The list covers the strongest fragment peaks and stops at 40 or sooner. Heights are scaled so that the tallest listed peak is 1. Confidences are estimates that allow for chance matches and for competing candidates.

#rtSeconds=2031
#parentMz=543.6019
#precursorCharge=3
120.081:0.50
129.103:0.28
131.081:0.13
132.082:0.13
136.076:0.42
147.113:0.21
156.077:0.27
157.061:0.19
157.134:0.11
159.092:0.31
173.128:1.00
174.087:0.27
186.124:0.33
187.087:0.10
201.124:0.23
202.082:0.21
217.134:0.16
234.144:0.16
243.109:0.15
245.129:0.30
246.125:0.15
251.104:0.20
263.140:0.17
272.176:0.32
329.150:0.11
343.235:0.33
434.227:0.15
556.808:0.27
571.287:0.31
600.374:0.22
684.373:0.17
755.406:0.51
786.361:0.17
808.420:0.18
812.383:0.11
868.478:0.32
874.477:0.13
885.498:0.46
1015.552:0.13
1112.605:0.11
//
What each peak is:
mz,ion
147.113,y1
234.144,y2
434.227,y4
571.287,y5
684.373,y6
755.406,y7
868.478,y8
1015.552,y9
1112.605,y10
556.808,y10++
202.082,b2
129.103,y1-H2O
174.087,a2
245.129,a3
120.081,imm(F)
Top candidate: NSAEDPFIAIHAESK [confident]
PTMs: none; Chemical formula: C71H109N19O25; Bond coverage: 10 of 14; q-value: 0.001; Observed mass: 1627.784 Da

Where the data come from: This one is from Homo sapiens. The protein sample was treated with trypsin for digestion. Fragmentation: HCD; instrument: Orbitrap Exploris 480.